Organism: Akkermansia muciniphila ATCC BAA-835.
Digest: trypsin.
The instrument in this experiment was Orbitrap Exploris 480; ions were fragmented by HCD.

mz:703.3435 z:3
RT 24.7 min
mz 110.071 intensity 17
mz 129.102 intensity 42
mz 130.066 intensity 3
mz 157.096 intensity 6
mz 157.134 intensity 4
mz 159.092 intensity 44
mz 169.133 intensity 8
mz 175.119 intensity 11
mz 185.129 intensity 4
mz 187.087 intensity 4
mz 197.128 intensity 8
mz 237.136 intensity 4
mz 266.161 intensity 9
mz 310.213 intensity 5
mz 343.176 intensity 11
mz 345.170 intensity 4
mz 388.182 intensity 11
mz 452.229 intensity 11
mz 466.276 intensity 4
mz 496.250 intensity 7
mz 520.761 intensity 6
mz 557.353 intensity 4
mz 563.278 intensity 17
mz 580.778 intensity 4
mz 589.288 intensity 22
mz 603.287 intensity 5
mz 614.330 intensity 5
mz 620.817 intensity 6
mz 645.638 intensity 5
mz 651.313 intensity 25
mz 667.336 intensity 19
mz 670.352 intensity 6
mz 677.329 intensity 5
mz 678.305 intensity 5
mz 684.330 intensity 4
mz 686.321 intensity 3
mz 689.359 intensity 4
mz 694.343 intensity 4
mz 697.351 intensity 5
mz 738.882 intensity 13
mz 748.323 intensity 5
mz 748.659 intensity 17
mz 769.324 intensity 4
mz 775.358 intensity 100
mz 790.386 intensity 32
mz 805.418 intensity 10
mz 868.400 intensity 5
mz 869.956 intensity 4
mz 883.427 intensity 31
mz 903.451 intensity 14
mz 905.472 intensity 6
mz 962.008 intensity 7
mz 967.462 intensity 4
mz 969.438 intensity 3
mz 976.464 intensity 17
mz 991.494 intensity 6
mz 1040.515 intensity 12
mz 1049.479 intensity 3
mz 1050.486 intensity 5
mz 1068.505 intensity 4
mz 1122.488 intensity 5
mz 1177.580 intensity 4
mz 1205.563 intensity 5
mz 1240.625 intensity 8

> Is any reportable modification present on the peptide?
No, there is none to report.

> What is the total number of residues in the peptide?
Length: 18 residues.

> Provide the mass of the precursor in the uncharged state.
Multiplying (m/z − 1.00728) by 3 gives a neutral mass of 2107.009 Da.

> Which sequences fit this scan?
GVWWCHVTVHKPDSTAER (high)

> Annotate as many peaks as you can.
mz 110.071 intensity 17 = Imm-H
mz 129.102 intensity 42 = a2
mz 130.066 intensity 3 = unassigned
mz 157.096 intensity 6 = b2
mz 157.134 intensity 4 = unassigned
mz 159.092 intensity 44 = Imm-W
mz 169.133 intensity 8 = unassigned
mz 175.119 intensity 11 = y1
mz 185.129 intensity 4 = unassigned
mz 187.087 intensity 4 = unassigned
mz 197.128 intensity 8 = unassigned
mz 237.136 intensity 4 = internal HV
mz 266.161 intensity 9 = internal HK
mz 310.213 intensity 5 = unassigned
mz 343.176 intensity 11 = b3
mz 345.170 intensity 4 = unassigned
mz 388.182 intensity 11 = y7(2+)
mz 452.229 intensity 11 = y8(2+)
mz 466.276 intensity 4 = internal TVHK
mz 496.250 intensity 7 = unassigned
mz 520.761 intensity 6 = y9(2+)
mz 557.353 intensity 4 = unassigned
mz 563.278 intensity 17 = y5
mz 580.778 intensity 4 = unassigned
mz 589.288 intensity 22 = y15(3+)
mz 603.287 intensity 5 = b10(2+)
mz 614.330 intensity 5 = unassigned
mz 620.817 intensity 6 = y11(2+)
mz 645.638 intensity 5 = unassigned
mz 651.313 intensity 25 = y16(3+)
mz 667.336 intensity 19 = b11(2+)
mz 670.352 intensity 6 = y12(2+)
mz 677.329 intensity 5 = unassigned
mz 678.305 intensity 5 = y6
mz 684.330 intensity 4 = y17(3+)
mz 686.321 intensity 3 = unassigned
mz 689.359 intensity 4 = unassigned
mz 694.343 intensity 4 = unassigned
mz 697.351 intensity 5 = unassigned
mz 738.882 intensity 13 = y13(2+)
mz 748.323 intensity 5 = unassigned
mz 748.659 intensity 17 = unassigned
mz 769.324 intensity 4 = b6
mz 775.358 intensity 100 = y7
mz 790.386 intensity 32 = y14(2+)
mz 805.418 intensity 10 = unassigned
mz 868.400 intensity 5 = b7
mz 869.956 intensity 4 = unassigned
mz 883.427 intensity 31 = y15(2+)
mz 903.451 intensity 14 = y8
mz 905.472 intensity 6 = unassigned
mz 962.008 intensity 7 = unassigned
mz 967.462 intensity 4 = b17(2+)
mz 969.438 intensity 3 = b8
mz 976.464 intensity 17 = y16(2+)
mz 991.494 intensity 6 = unassigned
mz 1040.515 intensity 12 = y9
mz 1049.479 intensity 3 = unassigned
mz 1050.486 intensity 5 = unassigned
mz 1068.505 intensity 4 = b9
mz 1122.488 intensity 5 = unassigned
mz 1177.580 intensity 4 = a10
mz 1205.563 intensity 5 = b10
mz 1240.625 intensity 8 = y11